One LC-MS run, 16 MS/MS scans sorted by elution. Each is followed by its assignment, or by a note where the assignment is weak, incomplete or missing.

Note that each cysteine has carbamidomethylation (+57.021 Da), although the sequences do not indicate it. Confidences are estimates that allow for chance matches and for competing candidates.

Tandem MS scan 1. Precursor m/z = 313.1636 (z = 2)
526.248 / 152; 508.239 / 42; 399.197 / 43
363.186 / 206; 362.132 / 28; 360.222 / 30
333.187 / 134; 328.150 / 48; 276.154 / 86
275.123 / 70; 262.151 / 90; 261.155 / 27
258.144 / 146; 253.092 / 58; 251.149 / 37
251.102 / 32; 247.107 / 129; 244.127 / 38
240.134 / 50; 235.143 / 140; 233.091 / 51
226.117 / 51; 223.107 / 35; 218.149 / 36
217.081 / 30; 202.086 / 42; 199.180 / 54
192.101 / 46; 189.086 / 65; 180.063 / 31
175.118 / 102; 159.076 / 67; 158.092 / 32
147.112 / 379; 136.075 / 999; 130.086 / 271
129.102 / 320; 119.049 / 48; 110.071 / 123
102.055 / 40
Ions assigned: nothing assigned
Best match: unidentified

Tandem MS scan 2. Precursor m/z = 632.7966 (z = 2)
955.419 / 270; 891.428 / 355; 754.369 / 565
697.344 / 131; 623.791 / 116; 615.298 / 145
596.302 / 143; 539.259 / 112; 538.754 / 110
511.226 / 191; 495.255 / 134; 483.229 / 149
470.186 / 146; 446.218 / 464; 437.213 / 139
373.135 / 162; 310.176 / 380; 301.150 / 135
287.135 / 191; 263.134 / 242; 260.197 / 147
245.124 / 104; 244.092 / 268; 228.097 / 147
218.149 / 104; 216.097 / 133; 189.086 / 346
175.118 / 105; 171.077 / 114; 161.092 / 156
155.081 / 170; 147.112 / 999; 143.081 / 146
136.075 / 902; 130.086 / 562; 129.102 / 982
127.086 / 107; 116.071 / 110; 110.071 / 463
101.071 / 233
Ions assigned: nothing assigned
Best match: no confident match

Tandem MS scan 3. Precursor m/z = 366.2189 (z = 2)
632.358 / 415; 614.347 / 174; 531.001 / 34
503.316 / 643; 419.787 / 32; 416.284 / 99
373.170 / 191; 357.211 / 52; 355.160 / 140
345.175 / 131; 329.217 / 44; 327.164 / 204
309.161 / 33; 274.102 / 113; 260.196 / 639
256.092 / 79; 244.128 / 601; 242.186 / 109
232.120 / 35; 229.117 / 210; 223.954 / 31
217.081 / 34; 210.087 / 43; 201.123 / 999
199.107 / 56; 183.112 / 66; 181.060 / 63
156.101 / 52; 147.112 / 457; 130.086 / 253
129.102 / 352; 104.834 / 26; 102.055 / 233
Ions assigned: [(147.112, "y1 +K"), (260.196, "y2 +I"), (416.284, "y4 +GV"), (503.316, "y5 +S"), (632.358, "y6 +E"), (229.117, "b2 +VE"), (373.170, "b4 +SG"), (129.102, "y1-H2O"), (130.086, "y1-NH3"), (242.186, "y2-H2O"), (614.347, "y6-H2O"), (355.160, "b4-H2O"), (201.123, "a2"), (345.175, "a4"), (357.211, "prec-H2O++"), (217.081, "int ES"), (244.128, "int SGV"), (256.092, "int ESG-H2O"), (274.102, "int ESG"), (102.055, "immonium E")]
Best match: VESGVIK
Estimated probability: 95%

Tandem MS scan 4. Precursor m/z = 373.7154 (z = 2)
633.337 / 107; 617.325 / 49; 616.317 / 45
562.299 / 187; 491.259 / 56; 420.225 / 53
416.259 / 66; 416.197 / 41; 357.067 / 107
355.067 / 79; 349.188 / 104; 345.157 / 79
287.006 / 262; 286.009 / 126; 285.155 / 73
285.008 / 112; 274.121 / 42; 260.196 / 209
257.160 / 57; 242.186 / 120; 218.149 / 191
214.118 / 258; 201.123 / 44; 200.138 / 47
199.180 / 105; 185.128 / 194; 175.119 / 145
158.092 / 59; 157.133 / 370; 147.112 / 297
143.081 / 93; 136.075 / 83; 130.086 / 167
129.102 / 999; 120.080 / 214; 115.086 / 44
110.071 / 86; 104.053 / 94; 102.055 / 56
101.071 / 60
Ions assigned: [(147.112, "y1 +K"), (218.149, "y2 +A"), (349.188, "y3 +M"), (420.225, "y4 +A"), (491.259, "y5 +A"), (562.299, "y6 +A"), (633.337, "y7 +A"), (185.128, "b2 +LA"), (129.102, "y1-H2O"), (130.086, "y1-NH3"), (200.138, "y2-H2O"), (201.123, "y2-NH3"), (157.133, "a2"), (214.118, "int AAA"), (274.121, "int AAM"), (285.155, "int AAAA"), (345.157, "int AAAM"), (104.053, "immonium M")]
Best match: LAAAAMAK
Estimated probability: 99%

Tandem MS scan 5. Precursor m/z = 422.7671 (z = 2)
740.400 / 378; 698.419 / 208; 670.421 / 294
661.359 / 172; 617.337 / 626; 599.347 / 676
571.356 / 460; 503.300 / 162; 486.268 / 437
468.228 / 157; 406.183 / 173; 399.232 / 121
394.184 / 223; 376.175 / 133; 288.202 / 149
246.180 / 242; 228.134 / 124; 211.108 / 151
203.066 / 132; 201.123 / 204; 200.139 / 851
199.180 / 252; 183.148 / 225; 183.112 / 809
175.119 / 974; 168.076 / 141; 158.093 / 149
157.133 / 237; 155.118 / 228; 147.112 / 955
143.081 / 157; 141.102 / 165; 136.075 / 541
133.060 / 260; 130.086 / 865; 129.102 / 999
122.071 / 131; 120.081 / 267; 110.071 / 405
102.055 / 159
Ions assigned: [(147.112, "y1 +K"), (246.180, "y2 +V"), (486.268, "b4"), (599.347, "b5 +L"), (698.419, "b6 +V"), (129.102, "y1-H2O"), (130.086, "y1-NH3"), (670.421, "y6-H2O"), (571.356, "a5"), (102.055, "immonium E")]
Best match: RESILVK
Estimated probability: 55%

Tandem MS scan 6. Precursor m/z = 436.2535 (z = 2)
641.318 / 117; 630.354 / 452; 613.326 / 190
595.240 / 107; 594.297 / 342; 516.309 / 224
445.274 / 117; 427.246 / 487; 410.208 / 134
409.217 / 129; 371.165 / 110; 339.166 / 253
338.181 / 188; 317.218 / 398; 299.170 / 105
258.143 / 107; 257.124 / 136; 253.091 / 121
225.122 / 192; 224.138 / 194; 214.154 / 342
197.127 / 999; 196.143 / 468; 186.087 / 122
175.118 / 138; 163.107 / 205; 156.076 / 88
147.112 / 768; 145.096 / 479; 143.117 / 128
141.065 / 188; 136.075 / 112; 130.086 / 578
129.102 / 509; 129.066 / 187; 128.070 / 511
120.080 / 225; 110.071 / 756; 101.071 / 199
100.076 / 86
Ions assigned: [(147.112, "y1 +K"), (317.218, "y3 +GI"), (445.274, "y4 +Q"), (516.309, "y5 +A"), (630.354, "y6 +N"), (129.102, "y1-H2O"), (130.086, "y1-NH3"), (613.326, "y6-NH3"), (224.138, "b2-H2O"), (225.122, "b2-NH3"), (338.181, "b3-H2O"), (339.166, "b3-NH3"), (409.217, "b4-H2O"), (594.297, "b6-H2O"), (101.071, "a1"), (214.154, "a2"), (427.246, "prec-H2O++"), (186.087, "int NA"), (257.124, "int AQG"), (299.170, "int LNA"), (371.165, "int NAQG")]
Best match: QLNAQGIK
Estimated probability: 95%

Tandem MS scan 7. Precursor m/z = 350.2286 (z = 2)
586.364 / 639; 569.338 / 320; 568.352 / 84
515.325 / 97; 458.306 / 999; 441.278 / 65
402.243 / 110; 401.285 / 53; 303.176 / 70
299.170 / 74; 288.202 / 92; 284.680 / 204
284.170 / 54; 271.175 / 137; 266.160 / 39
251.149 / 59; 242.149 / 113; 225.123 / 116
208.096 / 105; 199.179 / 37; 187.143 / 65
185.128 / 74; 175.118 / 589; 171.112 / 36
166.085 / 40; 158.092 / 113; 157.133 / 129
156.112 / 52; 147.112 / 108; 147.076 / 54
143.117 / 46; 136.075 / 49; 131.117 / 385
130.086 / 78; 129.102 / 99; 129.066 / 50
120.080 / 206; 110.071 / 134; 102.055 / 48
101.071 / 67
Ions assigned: [(175.118, "y1 +R"), (288.202, "y2 +L"), (401.285, "y3 +I"), (458.306, "y4 +G"), (129.066, "b2 +GA"), (242.149, "b3 +L"), (299.170, "b4 +G"), (158.092, "y1-NH3"), (271.175, "y2-NH3"), (441.278, "y4-NH3"), (101.071, "a2")]
Best match: GALGILR
Estimated probability: 70%

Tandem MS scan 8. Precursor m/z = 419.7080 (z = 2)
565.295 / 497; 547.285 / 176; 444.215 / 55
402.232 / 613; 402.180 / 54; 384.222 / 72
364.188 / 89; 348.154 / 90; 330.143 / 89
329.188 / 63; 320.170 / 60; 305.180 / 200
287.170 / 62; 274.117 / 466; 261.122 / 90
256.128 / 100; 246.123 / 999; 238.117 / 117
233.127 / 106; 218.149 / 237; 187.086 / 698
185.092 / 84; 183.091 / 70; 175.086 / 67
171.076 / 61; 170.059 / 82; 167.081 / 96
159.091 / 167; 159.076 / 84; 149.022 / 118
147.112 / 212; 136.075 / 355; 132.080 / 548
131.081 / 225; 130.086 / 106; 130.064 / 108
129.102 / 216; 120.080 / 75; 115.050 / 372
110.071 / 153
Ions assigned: [(147.112, "y1 +K"), (218.149, "y2 +A"), (305.180, "y3 +S"), (402.232, "y4 +P"), (565.295, "y5 +Y"), (274.117, "b2 +SW"), (129.102, "y1-H2O"), (130.086, "y1-NH3"), (287.170, "y3-H2O"), (384.222, "y4-H2O"), (547.285, "y5-H2O"), (246.123, "a2"), (131.081, "int SA-CO"), (159.076, "int SA"), (167.081, "int PS-H2O"), (185.092, "int PS"), (233.127, "int YP-CO"), (238.117, "int PSA-H2O"), (256.128, "int PSA"), (261.122, "int YP"), (330.143, "int YPS-H2O"), (348.154, "int YPS"), (136.075, "immonium Y"), (159.091, "immonium W")]
Best match: SWYPSAK
Estimated probability: 90%

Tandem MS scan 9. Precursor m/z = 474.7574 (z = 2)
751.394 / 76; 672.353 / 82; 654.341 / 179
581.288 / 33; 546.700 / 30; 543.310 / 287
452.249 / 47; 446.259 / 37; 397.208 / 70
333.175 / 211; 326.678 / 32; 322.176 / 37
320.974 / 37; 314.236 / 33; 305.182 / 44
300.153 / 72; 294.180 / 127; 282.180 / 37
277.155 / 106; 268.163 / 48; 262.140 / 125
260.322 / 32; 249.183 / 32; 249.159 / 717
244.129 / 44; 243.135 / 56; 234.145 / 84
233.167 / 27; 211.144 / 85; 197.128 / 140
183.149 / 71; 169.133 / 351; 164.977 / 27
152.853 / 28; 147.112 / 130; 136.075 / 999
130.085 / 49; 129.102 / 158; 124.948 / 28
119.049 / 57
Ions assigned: [(147.112, "y1 +K"), (262.140, "y2 +D"), (333.175, "y3 +A"), (446.259, "y4 +L"), (543.310, "y5 +P"), (672.353, "y6 +E"), (277.155, "b2 +YI"), (129.102, "y1-H2O"), (130.085, "y1-NH3"), (244.129, "y2-H2O"), (654.341, "y6-H2O"), (249.159, "a2"), (183.149, "int PL-CO"), (211.144, "int PL"), (243.135, "int IE"), (282.180, "int PLA"), (300.153, "int LAD"), (397.208, "int PLAD"), (136.075, "immonium Y")]
Best match: YIEPLADK
Estimated probability: 98%

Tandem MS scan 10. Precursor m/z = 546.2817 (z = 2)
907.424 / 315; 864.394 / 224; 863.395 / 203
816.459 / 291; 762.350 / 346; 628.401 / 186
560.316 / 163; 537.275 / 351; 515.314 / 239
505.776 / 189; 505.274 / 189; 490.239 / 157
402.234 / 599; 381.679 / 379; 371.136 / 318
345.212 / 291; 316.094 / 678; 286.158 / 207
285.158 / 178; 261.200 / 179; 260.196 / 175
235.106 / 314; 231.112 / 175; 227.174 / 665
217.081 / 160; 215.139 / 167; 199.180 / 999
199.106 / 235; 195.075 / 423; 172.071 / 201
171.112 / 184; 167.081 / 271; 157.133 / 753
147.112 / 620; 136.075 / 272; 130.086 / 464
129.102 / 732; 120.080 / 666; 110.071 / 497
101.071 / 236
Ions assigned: [(147.112, "y1 +K"), (345.212, "y3 +PT"), (402.234, "y4 +G"), (515.314, "y5 +L"), (628.401, "y6 +L"), (816.459, "y8 +GM"), (129.102, "y1-H2O"), (130.086, "y1-NH3"), (316.094, "b3-NH3"), (101.071, "a1"), (537.275, "prec-H2O++")]
Best match: QM(ox)GMLLGPTK
Estimated probability: 95%

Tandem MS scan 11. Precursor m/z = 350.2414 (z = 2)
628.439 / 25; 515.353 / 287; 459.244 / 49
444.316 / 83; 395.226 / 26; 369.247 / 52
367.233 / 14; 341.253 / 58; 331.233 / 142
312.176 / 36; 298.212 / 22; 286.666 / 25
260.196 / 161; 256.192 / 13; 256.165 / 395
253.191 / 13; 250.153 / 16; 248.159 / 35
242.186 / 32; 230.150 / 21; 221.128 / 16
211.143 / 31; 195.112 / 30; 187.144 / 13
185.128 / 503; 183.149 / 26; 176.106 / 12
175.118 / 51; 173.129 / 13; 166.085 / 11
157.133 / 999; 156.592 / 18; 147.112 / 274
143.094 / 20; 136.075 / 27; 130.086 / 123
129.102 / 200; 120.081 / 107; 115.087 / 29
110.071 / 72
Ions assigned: [(147.112, "y1 +K"), (260.196, "y2 +I"), (331.233, "y3 +A"), (444.316, "y4 +I"), (515.353, "y5 +A"), (628.439, "y6 +L"), (185.128, "b2 +AL"), (256.165, "b3 +A"), (369.247, "b4 +I"), (129.102, "y1-H2O"), (130.086, "y1-NH3"), (242.186, "y2-H2O"), (157.133, "a2"), (341.253, "a4"), (298.212, "int LAI")]
Best match: ALAIAIK
Estimated probability: 95%

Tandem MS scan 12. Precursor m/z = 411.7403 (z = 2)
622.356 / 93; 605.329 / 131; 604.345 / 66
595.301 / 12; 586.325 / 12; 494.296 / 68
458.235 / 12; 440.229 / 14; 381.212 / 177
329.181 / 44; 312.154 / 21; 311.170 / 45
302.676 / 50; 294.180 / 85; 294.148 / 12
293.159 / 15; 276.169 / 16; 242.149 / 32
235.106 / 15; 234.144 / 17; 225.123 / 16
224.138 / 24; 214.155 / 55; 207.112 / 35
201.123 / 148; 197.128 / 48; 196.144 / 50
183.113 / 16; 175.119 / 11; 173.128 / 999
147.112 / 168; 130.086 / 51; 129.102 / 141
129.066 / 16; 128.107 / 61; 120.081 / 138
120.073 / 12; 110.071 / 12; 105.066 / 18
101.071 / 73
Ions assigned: [(147.112, "y1 +K"), (294.180, "y2 +F"), (381.212, "y3 +S"), (494.296, "y4 +I"), (622.356, "y6 +AG"), (201.123, "b2 +SI"), (329.181, "b4 +AG"), (129.102, "y1-H2O"), (130.086, "y1-NH3"), (276.169, "y2-H2O"), (604.345, "y6-H2O"), (605.329, "y6-NH3"), (302.676, "y6-H2O++"), (183.113, "b2-H2O"), (311.170, "b4-H2O"), (173.128, "a2"), (101.071, "int AG-CO"), (129.066, "int AG"), (207.112, "int SF-CO"), (235.106, "int SF"), (242.149, "int IAG"), (120.081, "immonium F")]
Best match: SIAGISFK
Estimated probability: 85%

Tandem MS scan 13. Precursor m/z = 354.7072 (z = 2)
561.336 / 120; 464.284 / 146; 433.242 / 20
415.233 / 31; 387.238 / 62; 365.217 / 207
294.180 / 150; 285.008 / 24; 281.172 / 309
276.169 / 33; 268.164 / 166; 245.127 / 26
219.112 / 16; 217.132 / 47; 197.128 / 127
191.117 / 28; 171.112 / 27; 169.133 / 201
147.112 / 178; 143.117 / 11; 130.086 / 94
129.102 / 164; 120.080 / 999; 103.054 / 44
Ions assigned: nothing assigned
Best match: unidentified

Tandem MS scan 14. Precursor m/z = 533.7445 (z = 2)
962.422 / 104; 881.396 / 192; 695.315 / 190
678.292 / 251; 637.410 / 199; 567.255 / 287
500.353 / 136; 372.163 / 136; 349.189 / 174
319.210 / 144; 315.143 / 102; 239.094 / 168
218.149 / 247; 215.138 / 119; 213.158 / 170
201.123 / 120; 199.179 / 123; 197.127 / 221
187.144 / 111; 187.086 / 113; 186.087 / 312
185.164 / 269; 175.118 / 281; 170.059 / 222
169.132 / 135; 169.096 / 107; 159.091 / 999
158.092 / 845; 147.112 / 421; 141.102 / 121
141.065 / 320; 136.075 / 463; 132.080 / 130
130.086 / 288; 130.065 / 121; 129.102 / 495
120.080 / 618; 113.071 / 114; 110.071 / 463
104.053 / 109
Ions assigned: [(147.112, "y1 +K"), (218.149, "y2 +A"), (349.189, "y3 +M"), (567.255, "y5 +SM"), (695.315, "y6 +Q"), (881.396, "y7 +W"), (186.087, "b2 +NA"), (372.163, "b3 +W"), (129.102, "y1-H2O"), (130.086, "y1-NH3"), (201.123, "y2-NH3"), (678.292, "y6-NH3"), (158.092, "a2"), (315.143, "int WQ"), (104.053, "immonium M"), (159.091, "immonium W")]
Best match: NAWQSMMAK
Estimated probability: 70%
Next best: NAWQAM(ox)MAK 20%
The evidence is split between these peptides.

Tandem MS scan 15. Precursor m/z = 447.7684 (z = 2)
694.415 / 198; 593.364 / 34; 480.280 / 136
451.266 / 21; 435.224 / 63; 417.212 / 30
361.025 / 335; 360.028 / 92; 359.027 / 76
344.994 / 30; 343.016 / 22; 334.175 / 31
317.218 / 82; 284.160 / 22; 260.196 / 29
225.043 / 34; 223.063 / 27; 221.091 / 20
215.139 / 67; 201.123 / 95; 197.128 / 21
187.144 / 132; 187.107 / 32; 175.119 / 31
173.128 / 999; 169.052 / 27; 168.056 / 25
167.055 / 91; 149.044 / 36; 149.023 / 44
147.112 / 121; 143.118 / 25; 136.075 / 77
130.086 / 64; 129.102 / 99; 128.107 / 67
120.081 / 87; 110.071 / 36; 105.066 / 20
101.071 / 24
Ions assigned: [(147.112, "y1 +K"), (260.196, "y2 +I"), (317.218, "y3 +G"), (480.280, "y4 +Y"), (593.364, "y5 +I"), (694.415, "y6 +T"), (201.123, "b2 +SI"), (129.102, "y1-H2O"), (130.086, "y1-NH3"), (284.160, "b3-H2O"), (173.128, "a2"), (187.144, "int IT-CO"), (197.128, "int IT-H2O"), (215.139, "int IT"), (221.091, "int YG"), (334.175, "int IYG"), (435.224, "int TIYG"), (136.075, "immonium Y")]
Best match: SITIYGIK
Estimated probability: 98%

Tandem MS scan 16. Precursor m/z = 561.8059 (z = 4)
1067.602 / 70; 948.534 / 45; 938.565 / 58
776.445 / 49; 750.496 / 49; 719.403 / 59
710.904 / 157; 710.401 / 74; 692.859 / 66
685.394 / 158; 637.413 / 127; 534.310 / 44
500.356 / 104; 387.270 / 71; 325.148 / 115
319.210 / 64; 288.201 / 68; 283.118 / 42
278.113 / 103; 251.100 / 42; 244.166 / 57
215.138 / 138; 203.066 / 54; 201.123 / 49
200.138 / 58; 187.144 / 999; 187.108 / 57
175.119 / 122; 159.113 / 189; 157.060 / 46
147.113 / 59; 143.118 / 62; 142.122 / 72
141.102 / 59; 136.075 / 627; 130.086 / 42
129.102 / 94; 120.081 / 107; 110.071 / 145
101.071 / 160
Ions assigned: nothing assigned
Best match: unidentified

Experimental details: The proteins were cleaved with trypsin. Setup: Q Exactive, HCD.